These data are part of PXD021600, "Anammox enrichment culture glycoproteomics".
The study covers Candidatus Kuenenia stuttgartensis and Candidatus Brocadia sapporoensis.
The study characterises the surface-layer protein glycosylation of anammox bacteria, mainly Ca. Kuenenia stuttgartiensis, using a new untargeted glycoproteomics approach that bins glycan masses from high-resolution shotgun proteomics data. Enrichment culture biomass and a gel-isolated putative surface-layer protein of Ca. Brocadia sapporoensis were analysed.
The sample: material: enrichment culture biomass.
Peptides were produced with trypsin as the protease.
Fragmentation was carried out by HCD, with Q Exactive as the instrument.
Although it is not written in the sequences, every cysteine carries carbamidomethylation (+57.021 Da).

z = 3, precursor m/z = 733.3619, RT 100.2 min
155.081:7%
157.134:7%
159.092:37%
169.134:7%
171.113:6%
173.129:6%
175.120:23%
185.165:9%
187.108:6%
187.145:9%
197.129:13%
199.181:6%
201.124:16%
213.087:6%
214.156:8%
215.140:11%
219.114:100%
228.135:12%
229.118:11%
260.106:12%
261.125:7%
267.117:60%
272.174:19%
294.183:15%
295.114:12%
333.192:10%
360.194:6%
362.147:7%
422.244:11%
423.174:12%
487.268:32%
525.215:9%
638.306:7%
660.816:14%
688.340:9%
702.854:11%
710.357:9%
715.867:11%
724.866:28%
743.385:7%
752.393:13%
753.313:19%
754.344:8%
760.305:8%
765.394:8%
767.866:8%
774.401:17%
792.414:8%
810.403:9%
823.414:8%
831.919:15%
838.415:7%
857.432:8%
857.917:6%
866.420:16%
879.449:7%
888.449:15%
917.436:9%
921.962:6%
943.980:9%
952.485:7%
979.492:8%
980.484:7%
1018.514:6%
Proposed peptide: no confident match
Observed mass: 2197.064 Da